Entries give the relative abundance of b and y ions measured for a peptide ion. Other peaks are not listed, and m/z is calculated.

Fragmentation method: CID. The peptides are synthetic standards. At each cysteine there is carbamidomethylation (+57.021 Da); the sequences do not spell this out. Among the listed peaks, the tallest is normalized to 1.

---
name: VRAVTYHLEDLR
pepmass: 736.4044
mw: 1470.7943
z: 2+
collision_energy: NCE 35
mzs: [256.177, 288.203, 327.214, 391.711, 403.230, 414.230, 426.282, 470.772, 473.243, 523.767, 527.330, 532.273, 535.293, 592.807, 608.820, 645.357, 649.349, 686.870, 690.393, 782.416, 827.452, 940.536, 945.479, 1046.526, 1069.579, 1145.595, 1184.606, 1216.632, 1297.690]
intensities: [0.014, 0.556, 0.005, 0.002, 0.033, 0.016, 0.007, 0.012, 0.002, 0.004, 0.006, 0.007, 0.014, 0.093, 0.008, 0.014, 0.021, 0.006, 0.025, 0.036, 0.024, 0.019, 0.025, 0.035, 0.062, 0.020, 1.000, 0.073, 0.033]
label: ["b(2)", "y(2)", "b(3)", "y(6)^2", "y(3)", "b(7)^2", "b(4)", "b(8)^2", "y(7)^2", "y(8)^2", "b(5)", "y(4)", "b(9)^2", "b(10)^2", "y(10)^2", "y(5)", "b(11)^2", "y(11)^2", "b(6)", "y(6)", "b(7)", "b(8)", "y(7)", "y(8)", "b(9)", "y(9)", "b(10)", "y(10)", "b(11)"]

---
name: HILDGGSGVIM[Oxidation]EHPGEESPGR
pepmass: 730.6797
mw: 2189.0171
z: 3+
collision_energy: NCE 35
mzs: [251.150, 268.645, 297.156, 329.193, 364.234, 366.170, 369.182, 414.696, 416.225, 418.717, 475.259, 479.261, 483.225, 536.283, 545.268, 547.747, 593.304, 613.298, 621.264, 674.310, 677.806, 680.336, 681.827, 737.358, 755.851, 758.864, 799.367, 823.386, 828.385, 836.426, 856.389, 887.907, 913.902, 931.423, 949.510, 965.444, 970.444, 979.949, 1008.460, 1026.986, 1094.486, 1096.546, 1225.588, 1241.521, 1354.606, 1362.647, 1453.674, 1711.770]
intensities: [0.087, 0.001, 0.001, 0.014, 0.015, 0.001, 0.001, 0.028, 0.041, 0.005, 0.001, 0.036, 0.013, 0.008, 0.025, 0.009, 0.007, 0.005, 0.018, 0.008, 0.024, 0.012, 0.046, 0.006, 0.027, 0.007, 0.012, 0.026, 0.212, 0.021, 0.257, 0.039, 0.208, 0.021, 0.015, 0.069, 1.000, 0.001, 0.014, 0.109, 0.016, 0.008, 0.021, 0.009, 0.008, 0.009, 0.001, 0.001]
label: ["b(2)", "b(5)^2", "b(6)^2", "y(3)", "b(3)", "y(7)^2", "b(8)^2", "y(8)^2", "y(4)", "b(9)^2", "b(10)^2", "b(4)", "y(9)^2", "b(5)", "y(5)", "y(10)^2", "b(6)", "b(12)^2", "y(11)^2", "y(6)", "y(12)^2", "b(7)", "b(13)^2", "b(8)", "y(14)^2", "b(15)^2", "y(15)^2", "b(16)^2", "y(8)", "b(9)", "y(17)^2", "b(17)^2", "y(18)^2", "b(18)^2", "b(10)", "y(9)", "y(19)^2", "b(19)^2", "b(20)^2", "y(20)^2", "y(10)", "b(11)", "b(12)", "y(11)", "y(12)", "b(13)", "y(13)", "y(17)"]

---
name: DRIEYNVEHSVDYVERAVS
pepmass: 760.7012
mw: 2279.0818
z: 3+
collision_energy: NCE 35
mzs: [272.135, 276.155, 281.153, 339.166, 385.219, 396.188, 412.219, 432.257, 445.722, 510.243, 514.262, 519.267, 561.299, 578.773, 622.289, 631.312, 660.367, 671.823, 677.325, 695.833, 729.336, 745.368, 791.368, 802.389, 810.868, 823.431, 860.402, 883.921, 890.437, 924.924, 938.458, 948.442, 1002.974, 1004.984, 1019.479, 1037.526, 1038.493, 1083.035, 1088.027, 1124.558, 1156.538, 1243.570, 1261.617, 1342.639, 1390.660, 1457.666, 1620.729, 1848.840]
intensities: [0.029, 0.011, 0.007, 0.008, 0.014, 0.033, 0.008, 0.173, 0.025, 0.025, 0.097, 0.014, 0.171, 0.788, 0.894, 0.323, 0.219, 0.242, 0.129, 0.113, 1.000, 0.064, 0.209, 0.063, 0.224, 0.641, 0.227, 0.084, 0.258, 0.128, 0.644, 0.044, 0.081, 0.040, 0.852, 0.416, 0.543, 0.012, 0.076, 0.514, 0.048, 0.028, 0.106, 0.002, 0.030, 0.008, 0.004, 0.001]
label: ["b(2)", "y(3)", "y(5)^2", "b(5)^2", "b(3)", "b(6)^2", "y(7)^2", "y(4)", "b(7)^2", "b(8)^2", "b(4)", "y(9)^2", "y(5)", "b(9)^2", "b(10)^2", "y(11)^2", "y(6)", "b(11)^2", "b(5)", "y(12)^2", "b(12)^2", "y(13)^2", "b(6)", "y(14)^2", "b(13)^2", "y(7)", "b(14)^2", "y(15)^2", "b(7)", "b(15)^2", "y(8)", "y(16)^2", "b(16)^2", "y(17)^2", "b(8)", "y(9)", "b(17)^2", "y(18)^2", "b(18)^2", "y(10)", "b(9)", "b(10)", "y(11)", "b(11)", "y(12)", "b(12)", "b(13)", "b(15)"]

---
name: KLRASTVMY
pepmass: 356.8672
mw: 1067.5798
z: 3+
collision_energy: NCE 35
mzs: [182.081, 242.186, 278.682, 313.122, 329.206, 378.740, 398.287, 414.208, 444.260, 469.325, 513.238, 556.357, 600.270, 657.404, 671.307, 756.473]
intensities: [0.184, 0.001, 0.001, 0.012, 0.004, 0.055, 0.001, 0.001, 1.000, 0.001, 0.001, 0.001, 0.001, 0.001, 0.001, 0.001]
label: ["y(1)", "b(2)", "b(5)^2", "y(2)", "b(6)^2", "b(7)^2", "b(3)", "y(7)^2", "b(8)^2", "b(4)", "y(4)", "b(5)", "y(5)", "b(6)", "y(6)", "b(7)"]

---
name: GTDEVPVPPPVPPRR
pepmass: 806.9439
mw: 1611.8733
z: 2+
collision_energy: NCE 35
mzs: [274.103, 331.220, 403.146, 409.753, 428.273, 458.280, 502.214, 507.814, 525.326, 556.340, 599.267, 605.875, 624.394, 670.396, 698.336, 719.888, 721.447, 727.909, 795.388, 818.500, 892.441, 915.552, 989.494, 1014.621, 1088.562, 1111.673, 1210.742, 1282.668, 1339.784, 1438.769]
intensities: [0.013, 0.012, 0.042, 0.070, 0.031, 0.294, 0.044, 0.028, 0.115, 0.256, 0.030, 0.536, 0.030, 1.000, 0.083, 0.062, 0.072, 0.140, 0.012, 0.051, 0.014, 0.324, 0.015, 0.020, 0.059, 0.134, 0.006, 0.006, 0.003, 0.081]
label: ["b(3)", "y(2)", "b(4)", "y(7)^2", "y(3)", "y(8)^2", "b(5)", "y(9)^2", "y(4)", "y(10)^2", "b(6)", "y(11)^2", "y(5)", "y(12)^2", "b(7)", "b(14)^2", "y(6)", "y(13)^2", "b(8)", "y(7)", "b(9)", "y(8)", "b(10)", "y(9)", "b(11)", "y(10)", "y(11)", "b(13)", "y(12)", "b(14)"]

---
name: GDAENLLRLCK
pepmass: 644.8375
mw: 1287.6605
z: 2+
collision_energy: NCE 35
mzs: [244.093, 307.143, 345.210, 373.135, 420.228, 435.227, 458.773, 487.178, 491.769, 523.295, 558.813, 571.785, 576.329, 600.262, 616.327, 689.413, 713.346, 802.497, 869.448, 916.540, 982.532, 1045.582, 1116.619, 1142.562]
intensities: [0.025, 0.077, 0.014, 0.017, 0.072, 0.017, 0.068, 0.009, 0.025, 0.063, 1.000, 0.027, 0.169, 0.041, 0.046, 0.165, 0.005, 0.091, 0.114, 0.128, 0.122, 0.024, 0.015, 0.096]
label: ["b(3)", "y(2)", "y(5)^2", "b(4)", "y(3)", "b(8)^2", "y(7)^2", "b(5)", "b(9)^2", "y(8)^2", "y(9)^2", "b(10)^2", "y(4)", "b(6)", "y(10)^2", "y(5)", "b(7)", "y(6)", "b(8)", "y(7)", "b(9)", "y(8)", "y(9)", "b(10)"]

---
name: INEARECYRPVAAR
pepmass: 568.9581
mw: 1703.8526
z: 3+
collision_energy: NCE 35
mzs: [159.100, 175.119, 208.634, 228.134, 246.156, 257.161, 292.661, 317.193, 335.211, 357.177, 357.182, 416.743, 428.214, 437.198, 496.758, 513.314, 561.280, 584.315, 596.780, 639.330, 645.306, 669.415, 674.849, 694.841, 713.358, 739.370, 765.878, 796.392, 832.479, 873.388, 992.509, 1036.452, 1121.552, 1192.553, 1277.653, 1289.606, 1348.690, 1388.674]
intensities: [0.001, 0.104, 0.002, 0.075, 0.014, 0.042, 0.007, 0.056, 0.037, 0.050, 0.050, 0.122, 0.022, 0.018, 0.561, 1.000, 0.244, 0.082, 0.368, 0.016, 0.105, 0.013, 0.025, 0.098, 0.267, 0.077, 0.969, 0.056, 0.007, 0.040, 0.008, 0.040, 0.002, 0.003, 0.001, 0.001, 0.001, 0.001]
label: ["y(3)^2", "y(1)", "y(4)^2", "b(2)", "y(2)", "y(5)^2", "b(5)^2", "y(3)", "y(6)^2", "b(3)", "b(6)^2", "y(7)^2", "b(4)", "b(7)^2", "y(8)^2", "y(5)", "y(9)^2", "b(5)", "b(9)^2", "y(10)^2", "b(10)^2", "y(6)", "y(11)^2", "b(11)^2", "b(6)", "y(12)^2", "b(13)^2", "y(13)^2", "y(7)", "b(7)", "y(8)", "b(8)", "y(9)", "b(9)", "y(10)", "b(10)", "y(11)", "b(11)"]